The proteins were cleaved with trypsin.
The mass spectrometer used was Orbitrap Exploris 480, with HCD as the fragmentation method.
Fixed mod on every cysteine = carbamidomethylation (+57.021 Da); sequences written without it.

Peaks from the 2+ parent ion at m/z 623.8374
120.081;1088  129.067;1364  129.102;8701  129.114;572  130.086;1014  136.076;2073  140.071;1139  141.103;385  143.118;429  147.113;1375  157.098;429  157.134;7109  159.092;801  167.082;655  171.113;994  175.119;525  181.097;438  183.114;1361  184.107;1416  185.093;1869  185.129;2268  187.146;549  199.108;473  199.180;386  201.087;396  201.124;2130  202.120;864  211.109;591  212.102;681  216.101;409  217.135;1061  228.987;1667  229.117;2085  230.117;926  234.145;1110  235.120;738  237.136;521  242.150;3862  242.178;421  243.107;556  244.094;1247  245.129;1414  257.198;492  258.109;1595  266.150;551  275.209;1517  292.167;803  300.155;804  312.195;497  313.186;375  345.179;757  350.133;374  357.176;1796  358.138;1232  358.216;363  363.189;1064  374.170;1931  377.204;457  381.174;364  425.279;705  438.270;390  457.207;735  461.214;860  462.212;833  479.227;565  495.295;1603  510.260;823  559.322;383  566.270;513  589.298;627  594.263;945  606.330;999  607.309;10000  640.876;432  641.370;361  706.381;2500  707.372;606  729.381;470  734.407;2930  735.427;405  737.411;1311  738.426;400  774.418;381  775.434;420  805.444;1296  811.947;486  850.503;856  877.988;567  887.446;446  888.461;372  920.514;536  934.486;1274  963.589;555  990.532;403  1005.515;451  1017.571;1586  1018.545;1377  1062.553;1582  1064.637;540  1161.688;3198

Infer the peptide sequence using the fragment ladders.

Neutral mass 1245.660 Da (precursor m/z 623.8374, 2+).

Reading from the C-terminal end, the y series starts at water plus a proton (19.018):
y1 147.113: +128.095 = K
y2 234.145: +87.032 = S
y3 363.189: +129.044 = E
y4 510.260: +147.071 = F
y5 607.309: +97.049 = P
y6 706.381: +99.072 = V
y7 805.444: +99.063 = V
y8 934.486: +129.042 = E
y9 1005.515: +71.029 = A
y10 1062.553: +57.038 = G
The whole peptide (MH+) lies 184.11 above the last y ion, matching a gap, perhaps A + L/I

b series, N-terminal residue first, counted from a proton (1.007):
b2 185.129: +184.122 = a gap, perhaps A + L/I
b3 242.150: +57.021 = G
b4 313.186: +71.036 = A
b 737.411: +424.225 = an open gap

These singly charged ions give only part of the sequence: [184.122 Da]GAEVVPFESK.

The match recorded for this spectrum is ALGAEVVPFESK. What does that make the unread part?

184.122 Da is AL, whose residues add up to 184.121.
Peptide mass: 1245.661 Da (calculated).

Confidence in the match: 99%
Fragment matches: 120.08 -> immonium F, 129.10 -> y1-H2O, 130.09 -> y1-NH3, 147.11 -> y1, 157.13 -> a2, 185.13 -> b2, 234.15 -> y2, 242.15 -> b3, 258.11 -> internal GAE, 300.16 -> internal AEV, 313.19 -> b4, 345.18 -> y3-H2O, 357.18 -> internal GAEV, 363.19 -> y3, 374.17 -> internal PFE, 510.26 -> y4, 589.30 -> y5-H2O, 607.31 -> y5, 706.38 -> y6, 737.41 -> b8, 805.44 -> y7, 934.49 -> y8, 1005.52 -> y9, 1062.55 -> y10